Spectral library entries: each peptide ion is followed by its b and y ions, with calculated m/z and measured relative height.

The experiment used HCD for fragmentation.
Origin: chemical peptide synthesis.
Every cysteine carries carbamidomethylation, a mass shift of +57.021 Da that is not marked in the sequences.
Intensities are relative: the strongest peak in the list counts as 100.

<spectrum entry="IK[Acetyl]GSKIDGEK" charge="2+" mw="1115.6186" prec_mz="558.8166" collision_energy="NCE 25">
<peak_mz>147.1128 284.1969 333.1768 341.2183 428.2504 448.2038 485.7638 502.2746 561.2878 669.4294 689.3828 776.4149 784.4564 833.4363 970.5204 1003.5419</peak_mz>
<intensity>14 54 31 3 2 2 2 67 2 2 3 6 27 100 14 11</intensity>
<ion>"y1" "b2" "y3" "b3" "b4" "y4" "b9^2" "y9^2" "y5" "b6" "y6" "y7" "b7" "y8" "b9" "y9"</ion>
</spectrum>

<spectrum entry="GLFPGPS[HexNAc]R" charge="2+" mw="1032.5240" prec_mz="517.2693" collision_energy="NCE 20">
<peak_mz>171.1128 318.1812 358.6823 432.2165 488.7585 562.2831 619.3046 716.3574 863.4258</peak_mz>
<intensity>6 24 100 46 15 2 4 77 5</intensity>
<ion>"b2" "b3" "y5^2" "y6^2" "y7^2" "y3" "y4" "y5" "y6"</ion>
</spectrum>

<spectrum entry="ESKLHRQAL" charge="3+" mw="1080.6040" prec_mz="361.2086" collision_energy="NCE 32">
<peak_mz>132.1019 203.1390 312.6824 369.2245 376.2141 433.2720 440.2434 475.7620 476.7880 487.2987 624.3576 737.4417</peak_mz>
<intensity>86 16 32 20 42 14 70 29 14 67 100 58</intensity>
<ion>"y1" "y2" "y5^2" "y6^2" "b6^2" "y7^2" "b7^2" "b8^2" "y8^2" "y4" "y5" "y6"</ion>
</spectrum>

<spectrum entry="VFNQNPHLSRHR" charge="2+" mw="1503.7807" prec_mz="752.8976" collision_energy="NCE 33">
<peak_mz>175.1190 312.1779 451.7570 508.7785 629.8292 665.8418 700.3413 703.3634 837.4002 902.5067 950.4843 1016.5497 1193.6174 1330.6763</peak_mz>
<intensity>100 31 41 9 21 10 14 22 10 21 11 11 30 49</intensity>
<ion>"y1" "y2" "y7^2" "y8^2" "y10^2" "b11^2" "b6" "y11^2" "b7" "y7" "b8" "y8" "b10" "b11"</ion>
</spectrum>